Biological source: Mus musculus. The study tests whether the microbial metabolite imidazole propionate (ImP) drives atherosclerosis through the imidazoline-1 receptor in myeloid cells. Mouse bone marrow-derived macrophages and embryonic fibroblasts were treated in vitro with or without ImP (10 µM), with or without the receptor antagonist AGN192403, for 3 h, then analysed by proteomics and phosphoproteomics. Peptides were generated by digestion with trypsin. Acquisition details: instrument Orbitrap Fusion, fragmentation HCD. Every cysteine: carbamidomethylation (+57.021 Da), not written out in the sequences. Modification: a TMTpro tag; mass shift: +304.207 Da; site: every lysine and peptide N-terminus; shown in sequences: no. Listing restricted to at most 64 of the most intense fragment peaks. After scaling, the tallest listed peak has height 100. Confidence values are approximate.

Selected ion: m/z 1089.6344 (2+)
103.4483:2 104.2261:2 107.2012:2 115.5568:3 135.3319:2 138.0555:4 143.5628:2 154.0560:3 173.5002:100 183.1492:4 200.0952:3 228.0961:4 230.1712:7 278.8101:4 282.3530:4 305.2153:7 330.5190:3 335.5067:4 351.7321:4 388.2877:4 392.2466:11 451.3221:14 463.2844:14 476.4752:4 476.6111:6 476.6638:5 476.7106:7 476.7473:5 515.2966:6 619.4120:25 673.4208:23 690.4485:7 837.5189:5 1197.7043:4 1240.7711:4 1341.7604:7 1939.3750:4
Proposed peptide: SAPLPLTVEEFAPAK 0.99
Calculated mass: 2177.2593 Da | Mass error: -2.3 ppm | Backbone bonds with an ion: 7 of 14 | From protein: Apoptotic chromatin condensation inducer in the nucleus (Acin1, Q9JIX8) | Taxon: Mus musculus | Precursor neutral mass: 2177.254 Da
Peak annotations:
103.4483 2 unknown
104.2261 2 unknown
107.2012 2 unknown
115.5568 3 unknown
135.3319 2 unknown
138.0555 4 unknown
143.5628 2 unknown
154.0560 3 unknown
173.5002 100 unknown
183.1492 4 unknown
200.0952 3 unknown
228.0961 4 unknown
230.1712 7 unknown
278.8101 4 unknown
282.3530 4 unknown
305.2153 7 intact tag
330.5190 3 unknown
335.5067 4 unknown
351.7321 4 unknown
388.2877 4 unknown
392.2466 11 b1
451.3221 14 y1
463.2844 14 b2
476.4752 4 unknown
476.6111 6 unknown
476.6638 5 unknown
476.7106 7 unknown
476.7473 5 unknown
515.2966 6 unknown
619.4120 25 y3
673.4208 23 b4
690.4485 7 y4
837.5189 5 y5
1197.7043 4 unknown
1240.7711 4 unknown
1341.7604 7 b10
1939.3750 4 unknown